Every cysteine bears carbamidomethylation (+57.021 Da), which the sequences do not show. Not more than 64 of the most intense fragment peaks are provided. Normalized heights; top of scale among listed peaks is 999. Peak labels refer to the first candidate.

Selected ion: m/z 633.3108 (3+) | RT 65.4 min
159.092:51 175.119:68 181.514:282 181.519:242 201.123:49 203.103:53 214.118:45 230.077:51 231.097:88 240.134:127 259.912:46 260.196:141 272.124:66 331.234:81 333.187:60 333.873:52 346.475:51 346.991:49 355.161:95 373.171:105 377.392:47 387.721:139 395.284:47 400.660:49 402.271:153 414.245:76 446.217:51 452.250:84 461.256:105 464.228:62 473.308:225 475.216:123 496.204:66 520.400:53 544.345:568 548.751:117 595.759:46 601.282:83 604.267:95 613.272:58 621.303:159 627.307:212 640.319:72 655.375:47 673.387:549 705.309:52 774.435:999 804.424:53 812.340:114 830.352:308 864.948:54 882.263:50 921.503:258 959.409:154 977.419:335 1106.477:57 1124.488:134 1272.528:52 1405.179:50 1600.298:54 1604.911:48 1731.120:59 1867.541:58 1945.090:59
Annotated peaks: y2 (260.196) | y3 (331.234) | y4 (402.271) | y5 (473.308) | y6 (544.345) | y7 (673.387) | y8 (774.435) | y8^2 (387.721) | y9 (921.503) | y9^2 (461.256) | b3 (373.171) | b5 (601.282) | b8 (830.352) | b9 (977.419) | b10 (1124.488) | b11^2 (613.272) | y7-H2O (655.375) | y9-H2O^2 (452.250) | y13-H2O^2 (640.319) | b2-H2O (240.134) | b3-H2O (355.161) | b8-H2O (812.340) | b9-H2O (959.409) | b10-H2O (1106.477) | b11-H2O^2 (604.267) | prec-H2O^3 (627.307) | int. TE-CO (203.103) | int. AAA (214.118) | int. DGG (230.077) | int. TE (231.097) | int. EAA (272.124)
Peptide candidates:
1) EKDIDGGDFFTEAAAALK, 99%
Elemental formula: C84H128N20O30; Monoisotopic mass: 1896.9105 Da; Protein: thiamine phosphate synthase (CHLRE_08g365600v5, A0A2K3DGU0); Taxon: Chlamydomonas reinhardtii; Precursor neutral mass: 1896.911 Da; Residues the ladder does not order: E1-D3, I4-D5, G6-D8, L17-K18

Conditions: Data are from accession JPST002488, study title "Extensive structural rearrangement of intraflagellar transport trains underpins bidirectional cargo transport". The specimen is from Chlamydomonas reinhardtii. Conditions of this sample: strain: CC-4422 (dhc1b-3, mt+); genotype: dhc1b-3 temperature-sensitive dynein-2 heavy chain mutant; material: cilia; treatment: 34 °C for 10 hours, in situ DSSO cross-linking; medium: Tris-acetate-phosphate (TAP); extract: DSSO cross-linked peptides, size exclusion chromatography fraction; fraction: SEC C4. Cleaved with trypsin. Analysis was carried out on Orbitrap Eclipse.